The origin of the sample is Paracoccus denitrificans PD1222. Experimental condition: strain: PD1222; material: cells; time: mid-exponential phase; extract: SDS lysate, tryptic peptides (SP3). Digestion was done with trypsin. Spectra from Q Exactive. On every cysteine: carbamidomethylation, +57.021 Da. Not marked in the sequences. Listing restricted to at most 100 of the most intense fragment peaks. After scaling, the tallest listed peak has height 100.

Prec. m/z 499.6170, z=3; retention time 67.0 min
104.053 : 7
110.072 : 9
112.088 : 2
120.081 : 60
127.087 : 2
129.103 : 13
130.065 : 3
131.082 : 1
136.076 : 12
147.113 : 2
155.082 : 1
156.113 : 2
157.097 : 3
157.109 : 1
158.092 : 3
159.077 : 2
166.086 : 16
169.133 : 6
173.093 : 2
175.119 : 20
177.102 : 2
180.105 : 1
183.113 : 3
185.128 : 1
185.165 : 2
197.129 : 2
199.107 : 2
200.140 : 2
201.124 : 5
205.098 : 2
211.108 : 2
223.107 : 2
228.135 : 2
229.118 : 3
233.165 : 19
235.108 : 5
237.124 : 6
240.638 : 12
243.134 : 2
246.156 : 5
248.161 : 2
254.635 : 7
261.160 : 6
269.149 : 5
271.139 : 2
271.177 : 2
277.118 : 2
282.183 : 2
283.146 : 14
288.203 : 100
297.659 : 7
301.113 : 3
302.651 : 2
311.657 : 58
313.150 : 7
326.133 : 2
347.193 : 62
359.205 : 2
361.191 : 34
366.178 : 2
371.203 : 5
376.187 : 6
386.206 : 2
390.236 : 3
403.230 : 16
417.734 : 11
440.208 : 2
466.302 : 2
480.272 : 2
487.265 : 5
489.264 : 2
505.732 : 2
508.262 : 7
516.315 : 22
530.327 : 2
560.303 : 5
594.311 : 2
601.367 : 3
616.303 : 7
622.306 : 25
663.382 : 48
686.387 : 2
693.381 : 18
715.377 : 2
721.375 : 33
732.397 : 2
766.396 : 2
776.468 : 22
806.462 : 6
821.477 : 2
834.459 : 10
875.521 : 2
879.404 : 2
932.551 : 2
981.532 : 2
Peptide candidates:
1) VRDHGGVLFIDLR, near certain
Modified residues: none
Precursor error: +2.2 ppm
Explained intensity: 71%
Protein match: Aspartate--tRNA(Asp/Asn) ligase (aspS, A1B431)
Residues: 30-42
Species: Paracoccus denitrificans
Neutral mass: 1495.829 Da
Order not fixed by the main ion series: V1-D3
Fragment matches:
- 288.203: y2
- 120.081: F immonium
- 311.657: b6 2+
- 663.382: y5
- 361.191: b7 2+
- 721.375: b7
- 622.306: b6
- 516.315: y4
- 776.468: y6
- 175.119: y1
- 233.165: internal LF-CO
- 693.381: a7
- 403.230: y3
- 283.146: b5 2+
- 129.103: internal GV-CO
- 417.734: b8 2+
- 834.459: b8
- 110.072: H immonium
- 508.262: b4
- 254.635: b4 2+
- 261.160: internal LF
- 806.462: a8
- 376.187: internal FID
- 371.203: b3
- 201.124: internal ID-CO
- 158.092: y1-NH3
- 157.097: internal GV
- 229.118: internal ID
- 302.651: b6-H2O 2+
- 981.532: b9
- 271.177: y2-NH3
- 594.311: a6
- 386.206: y3-NH3
- 932.551: y8
- 177.102: b3-H2O 2+
- 112.088: R-NH3 immonium
- 480.272: a4
- 157.109: y1-H2O